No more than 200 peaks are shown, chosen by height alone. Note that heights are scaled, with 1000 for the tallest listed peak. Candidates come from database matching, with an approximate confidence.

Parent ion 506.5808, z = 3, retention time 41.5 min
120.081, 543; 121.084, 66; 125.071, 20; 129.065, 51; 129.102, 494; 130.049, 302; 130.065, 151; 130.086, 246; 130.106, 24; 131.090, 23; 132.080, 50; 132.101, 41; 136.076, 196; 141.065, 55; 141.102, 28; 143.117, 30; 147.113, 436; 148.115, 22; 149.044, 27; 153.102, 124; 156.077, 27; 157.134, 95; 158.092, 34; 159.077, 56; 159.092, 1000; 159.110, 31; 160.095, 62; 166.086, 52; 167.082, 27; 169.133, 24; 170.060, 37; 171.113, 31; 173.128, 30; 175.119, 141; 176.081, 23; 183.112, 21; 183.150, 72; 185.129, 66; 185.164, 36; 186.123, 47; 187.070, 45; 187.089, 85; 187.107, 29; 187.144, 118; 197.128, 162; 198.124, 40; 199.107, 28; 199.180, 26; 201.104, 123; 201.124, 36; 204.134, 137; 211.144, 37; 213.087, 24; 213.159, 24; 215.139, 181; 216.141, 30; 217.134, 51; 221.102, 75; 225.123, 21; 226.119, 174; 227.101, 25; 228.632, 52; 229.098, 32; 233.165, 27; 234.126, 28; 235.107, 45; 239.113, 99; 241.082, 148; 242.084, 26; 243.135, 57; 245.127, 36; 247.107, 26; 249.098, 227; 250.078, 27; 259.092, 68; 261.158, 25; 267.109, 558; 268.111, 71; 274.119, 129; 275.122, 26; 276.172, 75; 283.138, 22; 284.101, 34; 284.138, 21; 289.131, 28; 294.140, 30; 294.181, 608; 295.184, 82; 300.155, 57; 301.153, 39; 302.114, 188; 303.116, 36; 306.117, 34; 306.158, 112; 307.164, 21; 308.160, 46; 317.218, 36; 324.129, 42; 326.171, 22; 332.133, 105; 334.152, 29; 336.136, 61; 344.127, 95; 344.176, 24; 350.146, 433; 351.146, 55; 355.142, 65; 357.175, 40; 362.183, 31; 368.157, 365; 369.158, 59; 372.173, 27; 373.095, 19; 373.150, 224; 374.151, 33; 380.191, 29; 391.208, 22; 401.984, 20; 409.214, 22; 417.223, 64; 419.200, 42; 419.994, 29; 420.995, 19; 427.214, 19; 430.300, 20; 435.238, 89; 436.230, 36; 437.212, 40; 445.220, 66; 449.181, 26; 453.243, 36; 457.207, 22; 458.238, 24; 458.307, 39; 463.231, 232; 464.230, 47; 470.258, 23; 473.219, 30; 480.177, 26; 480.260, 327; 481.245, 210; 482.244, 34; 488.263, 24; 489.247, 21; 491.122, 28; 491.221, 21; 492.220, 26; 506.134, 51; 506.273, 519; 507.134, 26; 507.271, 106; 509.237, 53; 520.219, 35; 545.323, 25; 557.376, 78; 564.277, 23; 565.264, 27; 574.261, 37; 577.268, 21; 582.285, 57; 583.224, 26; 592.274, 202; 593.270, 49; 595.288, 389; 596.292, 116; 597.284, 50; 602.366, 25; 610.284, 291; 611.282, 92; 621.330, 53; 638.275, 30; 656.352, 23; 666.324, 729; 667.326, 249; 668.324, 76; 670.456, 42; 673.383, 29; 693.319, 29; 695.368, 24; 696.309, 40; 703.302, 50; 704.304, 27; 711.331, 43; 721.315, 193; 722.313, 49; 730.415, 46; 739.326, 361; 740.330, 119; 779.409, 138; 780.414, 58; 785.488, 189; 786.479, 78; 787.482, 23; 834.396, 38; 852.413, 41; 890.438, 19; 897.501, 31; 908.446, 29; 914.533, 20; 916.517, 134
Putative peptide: EHTLEELADWFK (prob. 99%)
Modifications: none | Molecular formula: C70H100N16O22 | Share of listed intensity explained: 63% | Backbone bonds with an ion: 10 of 11 | Precursor neutral mass: 1516.721 Da
Marked peaks: imm(F) = 120.081 | imm(F) iso1 = 121.084 | y1-H2O = 129.102 | y1-NH3 = 130.086 | y1-NH3 iso1 = 131.090 | y1 = 147.113 | y1 iso1 = 148.115 | int LA-CO = 157.134 | int AD-CO = 159.077 | imm(W) = 159.092 | imm(W) iso1 = 160.095 | int LA = 185.129 | int AD = 187.070 | int TL-CO = 187.144 | int TL-H2O = 197.128 | int TL = 215.139 | int TL iso1 = 216.141 | int LE-H2O = 225.123 | a2 = 239.113 | int EE-H2O = 241.082 | int EE-H2O iso1 = 242.084 | int LE = 243.135 | b2-H2O = 249.098 | int EE = 259.092 | b2 = 267.109 | b2 iso1 = 268.111 | int DW-CO = 274.119 | int DW-CO iso1 = 275.122 | y2-H2O = 276.172 | y2 = 294.181 | y2 iso1 = 295.184 | int LAD = 300.155 | int DW = 302.114 | int DW iso1 = 303.116 | b3-H2O = 350.146 | b3-H2O iso1 = 351.146 | b3 = 368.157 | b3 iso1 = 369.158 | int ADW = 373.150 | int ADW iso1 = 374.151 | int DWF = 449.181 | a4 = 453.243 | b4-H2O = 463.231 | b4-H2O iso1 = 464.230 | y3 = 480.260 | b4 = 481.245 | b4 iso1 = 482.244 | int ADWF = 520.219 | a5 = 582.285 | b5-H2O = 592.274 | y4 = 595.288 | y4 iso1 = 596.292 | b5 = 610.284 | b5 iso1 = 611.282 | y5 = 666.324 | y5 iso1 = 667.326 | y5 iso2 = 668.324 | a6 = 711.331 | b6-H2O = 721.315 | b6-H2O iso1 = 722.313 | b6 = 739.326 | b6 iso1 = 740.330 | y6 = 779.409 | y6 iso1 = 780.414 | b7-H2O = 834.396 | b7 = 852.413 | y7-H2O = 890.438 | y7 = 908.446

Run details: Proteolytic enzyme: trypsin. Tandem mass spectra were obtained on Q Exactive HF by means of HCD fragmentation.